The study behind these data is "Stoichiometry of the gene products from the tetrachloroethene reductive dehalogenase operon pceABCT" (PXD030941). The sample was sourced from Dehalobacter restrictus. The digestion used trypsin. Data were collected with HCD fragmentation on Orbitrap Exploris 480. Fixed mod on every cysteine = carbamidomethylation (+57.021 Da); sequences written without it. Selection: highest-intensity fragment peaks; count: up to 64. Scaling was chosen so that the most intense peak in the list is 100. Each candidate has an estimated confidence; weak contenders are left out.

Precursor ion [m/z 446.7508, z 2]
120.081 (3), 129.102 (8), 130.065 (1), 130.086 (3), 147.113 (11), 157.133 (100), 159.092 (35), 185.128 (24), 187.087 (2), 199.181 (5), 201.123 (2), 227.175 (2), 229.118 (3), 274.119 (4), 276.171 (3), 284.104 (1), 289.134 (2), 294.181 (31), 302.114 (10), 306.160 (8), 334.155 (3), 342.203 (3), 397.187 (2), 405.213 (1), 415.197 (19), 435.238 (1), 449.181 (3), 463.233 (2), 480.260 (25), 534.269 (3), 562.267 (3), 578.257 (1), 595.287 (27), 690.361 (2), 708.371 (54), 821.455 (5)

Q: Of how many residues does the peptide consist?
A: 7 residues long.

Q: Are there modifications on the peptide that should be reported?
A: Nope.

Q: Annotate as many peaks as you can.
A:
m/z 147.113: y1
m/z 294.181: y2
m/z 480.260: y3
m/z 595.287: y4
m/z 708.371: y5
m/z 821.455: y6
m/z 185.128: b2
m/z 129.102: y1-H2O
m/z 130.086: y1-NH3
m/z 276.171: y2-H2O
m/z 463.233: y3-NH3
m/z 578.257: y4-NH3
m/z 690.361: y5-H2O
m/z 157.133: a2
m/z 199.181: LL-CO internal
m/z 201.123: LD-CO internal
m/z 227.175: LL internal
m/z 229.118: LD internal
m/z 274.119: DW-CO internal
m/z 302.114: DW internal
m/z 306.160: WF-CO internal
m/z 334.155: WF internal
m/z 342.203: LLD internal
m/z 415.197: LDW internal
m/z 449.181: DWF internal
m/z 562.267: LDWF internal
m/z 120.081: immonium F
m/z 159.092: immonium W

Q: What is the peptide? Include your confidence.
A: ALLDWFK, very high